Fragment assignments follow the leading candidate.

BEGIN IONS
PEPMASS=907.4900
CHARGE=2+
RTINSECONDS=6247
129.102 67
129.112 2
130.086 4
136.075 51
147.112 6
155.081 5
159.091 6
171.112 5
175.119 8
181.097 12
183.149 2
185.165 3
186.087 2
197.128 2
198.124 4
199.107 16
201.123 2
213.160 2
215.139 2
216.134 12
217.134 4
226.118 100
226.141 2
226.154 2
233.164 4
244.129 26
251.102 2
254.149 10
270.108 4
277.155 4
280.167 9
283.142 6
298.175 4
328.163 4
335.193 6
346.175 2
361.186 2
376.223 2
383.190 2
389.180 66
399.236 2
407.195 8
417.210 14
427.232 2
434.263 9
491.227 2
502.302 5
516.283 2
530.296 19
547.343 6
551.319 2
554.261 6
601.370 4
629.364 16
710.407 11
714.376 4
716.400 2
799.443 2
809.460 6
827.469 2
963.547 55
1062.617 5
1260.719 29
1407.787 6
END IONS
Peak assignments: 147.11 y1, 335.19 y3, 434.26 y4, 547.34 y5, 710.41 y6, 963.55 y9, 1062.62 y10, 1260.72 y12, 1407.79 y13, 244.13 b2, 407.20 b3, 554.26 b4, 130.09 y1-NH3, 226.12 b2-H2O, 389.18 b3-H2O, 129.10 a1, 216.13 a2, 155.08 int. PG, 171.11 int. PT-CO, 181.10 int. PT-H2O, 185.17 int. IV-CO, 197.13 int. VP, 199.11 int. PT, 201.12 int. TV, 213.16 int. IV, 251.10 int. SY, 254.15 int. VPG, 277.16 int. YI, 280.17 int. PTV-H2O, 298.18 int. PTV, 328.16 int. FPT-H2O, 346.18 int. FPT, 376.22 int. VYI, 417.21 int. PGVY, 530.30 int. PGVYI, 551.32 int. PTVPGV, 629.36 int. PGVYIV, 136.08 immonium Y
First choice: (cam)-VSYFPTVPGVYIVSTK (confidence 75%)
Measured neutral mass: 1812.965 Da

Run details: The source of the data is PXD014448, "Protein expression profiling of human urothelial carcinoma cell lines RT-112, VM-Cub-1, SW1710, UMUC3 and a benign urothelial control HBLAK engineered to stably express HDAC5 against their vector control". The biological material was derived from Homo sapiens. The sample: strain: RT-112; material: cultured cells; genotype: HDAC5 overexpression (lentiviral); health: urothelial carcinoma; medium: DMEM GlutaMAX with 10% fetal calf serum. Protease for the digest: trypsin. Spectra were acquired by HCD fragmentation; the instrument was Q Exactive.